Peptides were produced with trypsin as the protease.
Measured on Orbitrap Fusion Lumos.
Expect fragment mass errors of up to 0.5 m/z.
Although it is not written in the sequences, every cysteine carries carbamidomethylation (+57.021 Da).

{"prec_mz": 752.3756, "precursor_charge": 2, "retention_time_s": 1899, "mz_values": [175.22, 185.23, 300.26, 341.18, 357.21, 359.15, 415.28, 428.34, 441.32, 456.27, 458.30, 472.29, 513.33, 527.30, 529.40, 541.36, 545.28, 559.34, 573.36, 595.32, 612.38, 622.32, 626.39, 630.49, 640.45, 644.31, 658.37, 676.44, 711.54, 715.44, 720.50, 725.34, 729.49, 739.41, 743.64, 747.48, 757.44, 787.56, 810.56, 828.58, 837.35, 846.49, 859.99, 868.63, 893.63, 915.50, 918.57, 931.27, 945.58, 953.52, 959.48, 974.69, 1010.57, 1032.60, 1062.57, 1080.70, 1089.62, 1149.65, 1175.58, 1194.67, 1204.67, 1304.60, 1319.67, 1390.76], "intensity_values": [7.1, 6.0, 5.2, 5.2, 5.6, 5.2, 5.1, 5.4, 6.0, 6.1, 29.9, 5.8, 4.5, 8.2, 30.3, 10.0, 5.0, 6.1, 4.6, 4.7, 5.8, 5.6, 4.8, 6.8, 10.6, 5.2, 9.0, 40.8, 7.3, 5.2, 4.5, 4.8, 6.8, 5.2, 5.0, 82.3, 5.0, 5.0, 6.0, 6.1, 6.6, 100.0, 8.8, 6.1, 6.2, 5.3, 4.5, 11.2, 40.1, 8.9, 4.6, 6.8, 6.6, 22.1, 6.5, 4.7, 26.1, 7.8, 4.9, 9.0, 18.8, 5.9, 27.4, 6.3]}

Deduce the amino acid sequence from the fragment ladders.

The precursor's neutral mass is 1502.737 Da, given m/z 752.3756 and charge 2+.

y series | from C-terminus | start H2O + H+ (19.018):
y1 175.22: +156.20 = R
y ion 458.30: +283.08 = a gap that could be P + W
y ion 529.40: +71.10 = A
y ion 676.44: +147.04 = F
y ion 747.48: +71.04 = A
y ion 846.49: +99.01 = V
y ion 945.58: +99.09 = V
y ion 1032.60: +87.02 = S
y ion 1089.62: +57.02 = G
y ion 1204.67: +115.05 = D
y ion 1319.67: +115.00 = D
y ion 1390.76: +71.09 = A
Step from the last y ion to MH+: 112.98 = L/I

b ladder as read from the N-terminus, with a proton (1.007) as the base:
b2 185.23: +184.22 = a gap that could be A + L/I, or P + S
b3 300.26: +115.03 = D
b4 415.28: +115.02 = D
b5 472.29: +57.01 = G
b6 559.34: +87.05 = S
b7 658.37: +99.03 = V
b8 757.44: +99.07 = V

Sequence with mass gaps: LADDGSVVAFA[283.08 Da]R. L stands for leucine or isoleucine, which have the same mass.

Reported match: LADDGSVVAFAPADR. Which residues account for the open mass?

The gap of 283.08 is PAD, calculated 283.117.
The peptide's calculated mass is 1502.737 Da.

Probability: 99%
What each peak is: y1 = 175.22, y4 = 458.30, y5 = 529.40, y6 = 676.44, y7 = 747.48, y8 = 846.49, y9 = 945.58, y10 = 1032.60, y11 = 1089.62, y12 = 1204.67, y13 = 1319.67, y14 = 1390.76, b2 = 185.23, b3 = 300.26, b4 = 415.28, b5 = 472.29, b6 = 559.34, b7 = 658.37, b8 = 757.44, y4-NH3 = 441.32, b6-H2O = 541.36, b7-H2O = 640.45, b8-H2O = 739.41, b9-H2O = 810.56